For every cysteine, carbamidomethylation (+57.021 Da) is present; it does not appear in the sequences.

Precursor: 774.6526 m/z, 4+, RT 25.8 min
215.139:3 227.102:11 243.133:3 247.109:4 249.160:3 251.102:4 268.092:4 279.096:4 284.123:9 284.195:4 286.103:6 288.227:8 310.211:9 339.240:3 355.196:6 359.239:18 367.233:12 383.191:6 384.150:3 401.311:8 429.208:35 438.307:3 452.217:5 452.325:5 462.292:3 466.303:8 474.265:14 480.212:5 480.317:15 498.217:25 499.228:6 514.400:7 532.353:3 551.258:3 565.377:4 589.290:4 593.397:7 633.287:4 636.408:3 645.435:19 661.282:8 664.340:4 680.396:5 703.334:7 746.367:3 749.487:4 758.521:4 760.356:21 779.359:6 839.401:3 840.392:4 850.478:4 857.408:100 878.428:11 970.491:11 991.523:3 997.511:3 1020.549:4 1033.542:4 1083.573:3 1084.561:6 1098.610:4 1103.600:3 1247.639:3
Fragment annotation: 227.10 internal PE; 251.10 internal DY-28; 279.10 internal DY; 284.12 internal PEG; 284.20 b3; 310.21 internal IPV; 359.24 y3; 367.23 internal GIPV; 383.19 internal PEGV; 384.15 internal PGND; 429.21 y8^2+; 452.33 a5; 466.30 internal PVIGV; 474.27 y4; 480.32 b5; 498.22 internal PEGVD; 589.29 y5; 593.40 b6; 661.28 internal PEGVDY; 703.33 y6; 749.49 b8; 760.36 y7; 839.40 y8-18; 857.41 y8; 970.49 y9; 1083.57 y10
Assignment: LGIPVIGVVDTNSSPEGVDYIIPGNDDAIR
Chance of being right: 90%
Other possibilities: none
PTMs: none
Calculated monoisotopic mass: 3094.5823 Da
Precursor error: -0.3 ppm
Intensity explained: 66%
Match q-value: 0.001
Residues whose order the peaks leave open: L1-I3, P4-V5, G7-V8, V9-Y20, A28-R30

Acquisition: The digestion used trypsin. Instrument used: Q Exactive. Fragmentation used: HCD.